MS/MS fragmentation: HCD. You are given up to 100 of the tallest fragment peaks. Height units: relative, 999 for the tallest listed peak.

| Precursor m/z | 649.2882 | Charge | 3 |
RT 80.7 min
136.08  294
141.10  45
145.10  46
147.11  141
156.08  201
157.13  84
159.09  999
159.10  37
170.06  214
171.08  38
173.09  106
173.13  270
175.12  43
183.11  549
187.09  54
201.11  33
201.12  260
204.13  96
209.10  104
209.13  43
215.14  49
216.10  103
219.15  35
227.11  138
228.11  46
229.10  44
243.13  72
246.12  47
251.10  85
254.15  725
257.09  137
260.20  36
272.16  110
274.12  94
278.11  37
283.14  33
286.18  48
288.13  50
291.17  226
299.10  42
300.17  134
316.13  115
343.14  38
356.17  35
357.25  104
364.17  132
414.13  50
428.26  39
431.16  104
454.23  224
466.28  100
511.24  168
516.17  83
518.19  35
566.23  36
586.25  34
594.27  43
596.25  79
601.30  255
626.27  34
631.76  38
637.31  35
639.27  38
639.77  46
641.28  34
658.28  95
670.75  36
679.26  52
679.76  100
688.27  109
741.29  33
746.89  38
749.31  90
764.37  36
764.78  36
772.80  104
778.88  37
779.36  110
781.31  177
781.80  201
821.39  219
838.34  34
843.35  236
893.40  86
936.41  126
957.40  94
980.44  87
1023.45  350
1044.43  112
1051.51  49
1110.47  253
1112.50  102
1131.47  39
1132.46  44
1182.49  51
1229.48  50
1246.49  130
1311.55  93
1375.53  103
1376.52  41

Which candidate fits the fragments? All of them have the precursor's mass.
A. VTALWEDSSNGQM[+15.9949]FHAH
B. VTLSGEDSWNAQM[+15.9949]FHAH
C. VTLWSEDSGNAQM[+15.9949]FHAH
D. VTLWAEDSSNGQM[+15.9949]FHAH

A, peptide VTALWEDSSNGQM[+15.9949]FHAH.

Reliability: secure
Peak labels:
145.10,internal TA-CO
156.08,y(1)
159.09,imm(W)
173.09,internal TA
173.13,a(2)
183.11,b(2)-H2O
201.12,b(2)
209.10,y(2)-H2O
227.11,y(2)
254.15,b(3)-H2O
272.16,b(3)
286.18,internal TAL
288.13,internal WE-CO
300.17,internal LW
316.13,internal WE
356.17,internal FHA
364.17,y(3)
431.16,internal WED
511.24,y(4)
518.19,internal WEDS
566.23,y(10)²⁺
594.27,y(5)-CH4SO
658.28,y(5)
679.26,y(12)-H2O²⁺
679.76,y(12)-NH3²⁺
688.27,y(12)²⁺
749.31,y(13)-CH4SO²⁺
772.80,y(13)-NH3²⁺
779.36,y(7)-CH4SO
781.31,y(13)²⁺
843.35,y(7)
893.40,y(8)-CH4SO
957.40,y(8)
1044.43,y(9)
1131.47,y(10)
1132.46,y(10) iso1
1182.49,y(11)-CH4SO
1229.48,y(11)-NH3
1246.49,y(11)
1375.53,y(12)